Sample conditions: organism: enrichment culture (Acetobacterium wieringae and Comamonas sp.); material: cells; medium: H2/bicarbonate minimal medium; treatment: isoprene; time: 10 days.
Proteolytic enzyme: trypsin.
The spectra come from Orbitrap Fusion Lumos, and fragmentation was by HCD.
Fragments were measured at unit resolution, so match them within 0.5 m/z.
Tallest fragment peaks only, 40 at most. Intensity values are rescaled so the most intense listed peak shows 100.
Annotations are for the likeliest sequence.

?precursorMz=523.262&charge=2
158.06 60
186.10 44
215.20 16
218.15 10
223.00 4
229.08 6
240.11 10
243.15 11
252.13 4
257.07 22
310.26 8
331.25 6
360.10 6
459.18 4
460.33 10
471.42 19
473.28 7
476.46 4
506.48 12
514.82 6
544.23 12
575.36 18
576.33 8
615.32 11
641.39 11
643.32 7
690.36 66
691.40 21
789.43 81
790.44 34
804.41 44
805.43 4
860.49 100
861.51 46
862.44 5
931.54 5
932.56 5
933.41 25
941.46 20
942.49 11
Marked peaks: 218.15 (y2) | 331.25 (y3) | 460.33 (y4) | 575.36 (y5) | 690.36 (y6) | 789.43 (y7) | 860.49 (y8) | 931.54 (y9) | 186.10 (b2) | 257.07 (b3) | 240.11 (b3-17) | 158.06 (a2) | 229.08 (a3) | 576.33 (y5 13C) | 691.40 (y6 13C) | 790.44 (y7 13C) | 861.51 (y8 13C)
Ranked matches:
* NAAVDDELAK (99%)
PTMs: none; Theoretical neutral mass: 1044.5088 Da; Share of listed intensity explained: 68%; Bond coverage: 8 of 9; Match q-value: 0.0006; Order not fixed by the main ion series: A9-K10